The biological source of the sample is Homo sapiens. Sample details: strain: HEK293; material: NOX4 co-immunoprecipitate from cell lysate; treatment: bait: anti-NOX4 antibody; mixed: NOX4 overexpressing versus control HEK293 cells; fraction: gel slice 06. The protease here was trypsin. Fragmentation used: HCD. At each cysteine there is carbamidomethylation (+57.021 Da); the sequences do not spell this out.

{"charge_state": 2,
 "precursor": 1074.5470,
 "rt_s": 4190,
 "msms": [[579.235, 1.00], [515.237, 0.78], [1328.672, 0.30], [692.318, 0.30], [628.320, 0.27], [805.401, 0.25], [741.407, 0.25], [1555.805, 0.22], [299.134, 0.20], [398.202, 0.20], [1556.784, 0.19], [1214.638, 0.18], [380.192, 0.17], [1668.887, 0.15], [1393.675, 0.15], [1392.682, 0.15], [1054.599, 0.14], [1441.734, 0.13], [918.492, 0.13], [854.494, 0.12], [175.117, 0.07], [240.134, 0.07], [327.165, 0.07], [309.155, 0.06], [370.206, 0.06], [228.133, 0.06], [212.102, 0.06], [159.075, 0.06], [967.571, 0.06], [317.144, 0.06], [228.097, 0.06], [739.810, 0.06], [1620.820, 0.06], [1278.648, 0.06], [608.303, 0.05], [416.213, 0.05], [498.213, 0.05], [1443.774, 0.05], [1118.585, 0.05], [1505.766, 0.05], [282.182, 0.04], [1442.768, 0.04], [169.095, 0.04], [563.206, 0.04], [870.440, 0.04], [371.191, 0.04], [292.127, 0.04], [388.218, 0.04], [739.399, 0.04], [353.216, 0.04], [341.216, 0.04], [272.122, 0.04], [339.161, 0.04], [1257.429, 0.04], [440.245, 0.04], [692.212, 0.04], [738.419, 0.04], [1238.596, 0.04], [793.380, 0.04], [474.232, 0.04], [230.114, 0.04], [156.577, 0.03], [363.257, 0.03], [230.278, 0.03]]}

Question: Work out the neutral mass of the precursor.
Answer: It is 2147.079 Da, since (m/z − 1.00728) × 2 gives that value.

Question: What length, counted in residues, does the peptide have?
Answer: Residues: 19.

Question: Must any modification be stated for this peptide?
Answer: Yes, it has oxidation on M17.

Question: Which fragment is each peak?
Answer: 159.075 (b2+); 175.117 (y1+); 212.102 (b3-H2O+); 230.114 (b3+); 299.134 (b4-H2O+); 317.144 (b4+); 341.216 (int. LNL); 388.218 (a5+); 398.202 (b5-H2O+); 416.213 (b5+); 474.232 (int. CSLI); 515.237 (y4-CH4SO+); 579.235 (y4+); 628.320 (y5-CH4SO+); 692.318 (y5+); 738.419 (b8-H2O+); 739.399 (b8-NH3+); 741.407 (y6-CH4SO+); 805.401 (y6+); 918.492 (y7+); 967.571 (y8-CH4SO+); 1054.599 (y9-CH4SO+); 1118.585 (y9+); 1214.638 (y10-CH4SO+); 1278.648 (y10+); 1328.672 (y11-CH4SO+); 1392.682 (y11+); 1393.675 (y11+ isotope); 1505.766 (y12+); 1555.805 (y13-CH4SO+); 1668.887 (y14-CH4SO+)

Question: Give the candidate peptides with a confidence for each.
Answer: ASASVLNLNCSLILLPM[+15.9949]CR [secure]

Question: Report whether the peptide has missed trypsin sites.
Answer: No missed sites.

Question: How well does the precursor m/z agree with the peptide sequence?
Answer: The calculated m/z is 1074.5523, so the error is -5.0 ppm.

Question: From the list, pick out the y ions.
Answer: y1, y4, y5, y6, y7, y9, y10, y11 and y12.